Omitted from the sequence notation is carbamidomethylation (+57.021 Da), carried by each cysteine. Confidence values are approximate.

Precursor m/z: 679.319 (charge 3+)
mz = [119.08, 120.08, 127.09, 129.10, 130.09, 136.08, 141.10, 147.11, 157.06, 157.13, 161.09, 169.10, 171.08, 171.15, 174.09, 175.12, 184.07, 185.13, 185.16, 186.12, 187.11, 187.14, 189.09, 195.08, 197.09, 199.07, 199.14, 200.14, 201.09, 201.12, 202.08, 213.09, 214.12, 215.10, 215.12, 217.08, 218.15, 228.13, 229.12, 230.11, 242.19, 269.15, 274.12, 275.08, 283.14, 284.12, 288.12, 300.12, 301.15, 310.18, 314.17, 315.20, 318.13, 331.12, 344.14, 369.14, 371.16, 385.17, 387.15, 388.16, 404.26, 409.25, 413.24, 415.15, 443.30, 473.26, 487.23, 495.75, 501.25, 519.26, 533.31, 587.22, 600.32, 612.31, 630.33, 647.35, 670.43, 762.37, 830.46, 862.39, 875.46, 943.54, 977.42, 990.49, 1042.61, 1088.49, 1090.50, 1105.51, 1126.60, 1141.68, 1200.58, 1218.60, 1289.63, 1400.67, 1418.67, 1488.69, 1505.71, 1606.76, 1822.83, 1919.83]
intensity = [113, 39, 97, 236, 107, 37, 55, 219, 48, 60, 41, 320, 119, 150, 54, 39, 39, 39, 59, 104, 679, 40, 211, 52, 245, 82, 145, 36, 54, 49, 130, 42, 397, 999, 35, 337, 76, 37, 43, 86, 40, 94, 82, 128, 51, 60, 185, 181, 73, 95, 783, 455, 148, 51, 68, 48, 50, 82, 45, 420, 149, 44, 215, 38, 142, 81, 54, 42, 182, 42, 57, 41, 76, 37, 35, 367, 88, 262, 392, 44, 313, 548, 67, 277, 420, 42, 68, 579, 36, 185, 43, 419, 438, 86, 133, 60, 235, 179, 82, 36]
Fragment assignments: 147.11 y1, 404.26 y3, 533.31 y4, 647.35 y5, 762.37 y6, 875.46 y7, 990.49 y8, 495.75 y8^2+, 1105.51 y9, 1218.60 y10, 1289.63 y11, 1418.67 y12, 1505.71 y13, 1606.76 y14, 1822.83 y16, 214.12 b2, 301.15 b3, 129.10 y1-H2O, 130.09 y1-NH3, 630.33 y5-NH3, 487.23 y8-NH3^2+, 1088.49 y9-NH3, 1200.58 y10-H2O, 1400.67 y12-H2O, 1488.69 y13-NH3, 197.09 b2-NH3, 283.14 b3-H2O, 284.12 b3-NH3, 186.12 a2, 288.12 internal-SEA, 300.12 internal-SET-H2O, 314.17 internal-EAL, 318.13 internal-SET, 331.12 internal-NSE, 344.14 internal-LDD, 215.12 b2 M+1
Likeliest peptide: VNSETSEALDDLDNETRK
Probability: 99%
Monoisotopic mass: 2034.9342 Da
Bond coverage: 15 of 17
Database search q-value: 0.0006
Precursor neutral mass: 2034.935 Da
Order not shown by the fragments: V1-N2, T16-R17

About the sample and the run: The study's record names Spodoptera frugiperda and Trichoplusia ni. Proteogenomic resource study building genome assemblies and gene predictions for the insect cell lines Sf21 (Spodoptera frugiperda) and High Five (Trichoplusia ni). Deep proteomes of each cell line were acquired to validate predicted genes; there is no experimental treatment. Conditions of this sample: strain: Sf21; material: cells; extract: tryptic peptides, high pH reversed-phase prefractionated; method: MaxQuant Andromeda peak list, HCD FTMS. Enzymatic digestion was performed using trypsin. The peak lists were processed by MaxQuant, which moves fragments of known charge to their 1+ m/z.